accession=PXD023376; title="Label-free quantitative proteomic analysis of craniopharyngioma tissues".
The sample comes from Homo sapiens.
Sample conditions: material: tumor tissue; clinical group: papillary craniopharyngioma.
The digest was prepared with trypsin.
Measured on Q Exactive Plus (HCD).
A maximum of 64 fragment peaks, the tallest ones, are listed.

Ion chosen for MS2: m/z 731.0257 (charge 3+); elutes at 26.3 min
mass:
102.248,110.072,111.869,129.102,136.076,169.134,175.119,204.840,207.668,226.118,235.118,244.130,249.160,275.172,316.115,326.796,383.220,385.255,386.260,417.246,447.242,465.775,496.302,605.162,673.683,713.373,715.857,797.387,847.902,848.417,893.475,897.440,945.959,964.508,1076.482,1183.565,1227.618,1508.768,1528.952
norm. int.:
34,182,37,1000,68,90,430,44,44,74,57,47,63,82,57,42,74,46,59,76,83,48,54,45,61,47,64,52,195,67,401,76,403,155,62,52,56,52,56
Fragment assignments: y1 +R 175.119, y3 +AH 383.220, y4 +I 496.302, y7 +PHY 893.475, y7(2+) 447.242, y8 +A 964.508, y12(2+) 715.857, y13(2+) +Y 797.387, y14(2+) +T 847.902, y15(2+) +V 897.440, y16(2+) +P 945.959, y17(3+) +K 673.683, PH internal 235.118, DK internal 244.130, imm(H) 110.072, imm(Y) 136.076
Shortlist:
#1 GDKPVTYEEAHAPHYIAHR (confidence 99%)
PTMs: none
Chemical formula: C98H143N29O29
Calculated monoisotopic mass: 2190.0606 Da
Cleavages seen: 11 of 18
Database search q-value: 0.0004
Protein match: Small ribosomal subunit protein uS3m (MRPS24, Q96EL2)
Residues: 47-65
Organism: Homo sapiens